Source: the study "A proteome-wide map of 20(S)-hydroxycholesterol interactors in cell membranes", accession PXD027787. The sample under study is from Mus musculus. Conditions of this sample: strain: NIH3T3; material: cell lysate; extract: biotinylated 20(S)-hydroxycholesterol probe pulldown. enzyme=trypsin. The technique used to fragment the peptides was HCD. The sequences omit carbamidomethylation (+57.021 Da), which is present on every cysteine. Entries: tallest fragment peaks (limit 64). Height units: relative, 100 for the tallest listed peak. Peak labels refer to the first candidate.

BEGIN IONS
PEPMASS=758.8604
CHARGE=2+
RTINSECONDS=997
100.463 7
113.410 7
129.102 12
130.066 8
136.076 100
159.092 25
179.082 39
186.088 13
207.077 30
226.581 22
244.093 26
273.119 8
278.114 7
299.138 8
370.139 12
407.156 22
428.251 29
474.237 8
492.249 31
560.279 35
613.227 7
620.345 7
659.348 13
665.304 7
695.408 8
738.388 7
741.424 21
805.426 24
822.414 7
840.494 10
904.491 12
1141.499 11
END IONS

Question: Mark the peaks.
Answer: 129.102: y1-H2O; 136.076: Imm-Y; 179.082: a1; 186.088: int. GQ; 207.077: b1; 244.093: int. NE; 278.114: int. YN; 370.139: b2; 407.156: int. YNE; 428.251: y4-CH4SO; 474.237: y4-H2O; 492.249: y4; 613.227: b4; 620.345: y5; 741.424: y7-CH4SO; 805.426: y7; 840.494: y8-CH4SO; 904.491: y8

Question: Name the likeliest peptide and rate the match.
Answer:
1) [Carbamyl]-YYNEVGQKPTM[Oxidation]K (confidence 90%)

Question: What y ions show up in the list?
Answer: y4, y5, y7 and y8.

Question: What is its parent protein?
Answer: Ferrochelatase, mitochondrial (Fech, P22315), residues 208 to 219.

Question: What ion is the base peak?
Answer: The ion observed at m/z 136.076 is Imm-Y. It represents the immonium ion of tyrosine.